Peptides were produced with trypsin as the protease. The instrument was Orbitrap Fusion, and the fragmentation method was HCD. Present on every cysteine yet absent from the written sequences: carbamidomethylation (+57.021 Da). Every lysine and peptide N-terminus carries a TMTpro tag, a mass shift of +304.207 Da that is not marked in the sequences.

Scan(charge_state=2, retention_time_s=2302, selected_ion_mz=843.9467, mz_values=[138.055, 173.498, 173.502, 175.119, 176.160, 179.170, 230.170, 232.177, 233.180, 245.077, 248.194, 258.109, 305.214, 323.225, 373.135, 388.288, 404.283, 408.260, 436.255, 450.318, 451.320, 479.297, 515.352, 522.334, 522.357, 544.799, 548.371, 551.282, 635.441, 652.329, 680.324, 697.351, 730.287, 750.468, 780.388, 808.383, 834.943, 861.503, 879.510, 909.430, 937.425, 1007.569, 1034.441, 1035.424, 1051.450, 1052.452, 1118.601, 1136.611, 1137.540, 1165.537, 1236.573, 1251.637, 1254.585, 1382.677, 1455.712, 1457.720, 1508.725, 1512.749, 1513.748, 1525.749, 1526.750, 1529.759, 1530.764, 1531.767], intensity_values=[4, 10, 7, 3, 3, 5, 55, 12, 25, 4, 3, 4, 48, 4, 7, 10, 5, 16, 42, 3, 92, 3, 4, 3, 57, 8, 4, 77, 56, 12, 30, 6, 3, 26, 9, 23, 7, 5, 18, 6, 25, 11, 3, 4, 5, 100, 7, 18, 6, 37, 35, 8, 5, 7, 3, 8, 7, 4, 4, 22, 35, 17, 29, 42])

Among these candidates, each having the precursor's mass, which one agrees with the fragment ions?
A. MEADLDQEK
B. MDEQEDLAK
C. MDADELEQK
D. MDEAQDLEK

B, i.e. MDEQEDLAK. The counts of b and y ions that match are 4 for A, 16 for B, 6 for C and 8 for D.

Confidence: firm
Identified fragments: y_1 = 451.32 | y_2 = 522.36 | y_3 = 635.44 | y_4 = 750.47 | y_5 = 879.51 | y_6 = 1007.57 | y_7 = 1136.61 | y_8 = 1251.64 | b_1 = 436.26 | b_2 = 551.28 | b_3 = 680.32 | b_4 = 808.38 | b_5 = 937.43 | b_6 = 1052.45 | b_7 = 1165.54 | b_8 = 1236.57 | y_5-H2O = 861.50 | y_7-H2O = 1118.60 | b_6-H2O = 1034.44 | b_6-NH3 = 1035.42 | a_1 = 408.26 | a_3 = 652.33 | a_4 = 780.39 | a_5 = 909.43 | a_7 = 1137.54 | parent-H2O++ = 834.94 | int. DE = 245.08 | int. EQ = 258.11 | int. DEQ = 373.14 | whole tag = 305.21